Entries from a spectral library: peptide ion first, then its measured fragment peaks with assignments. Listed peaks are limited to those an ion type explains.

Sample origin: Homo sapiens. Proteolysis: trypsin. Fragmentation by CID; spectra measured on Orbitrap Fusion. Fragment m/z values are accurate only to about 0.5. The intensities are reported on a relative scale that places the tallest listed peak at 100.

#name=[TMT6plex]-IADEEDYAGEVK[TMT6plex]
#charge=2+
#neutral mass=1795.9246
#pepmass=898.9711
n, m/e, height, Annotation
1, 376.25, 60, y1+
2, 475.37, 44, y2+
3, 529.31, 100, b3+
4, 658.31, 28, b4+
5, 661.35, 39, y4+
6, 714.47, 60, y5-H2O+
7, 732.29, 30, y5+
8, 787.27, 34, b5+
9, 1421.55, 31, b11+
10, 1454.64, 43, y11+
END
Match confidence: 99%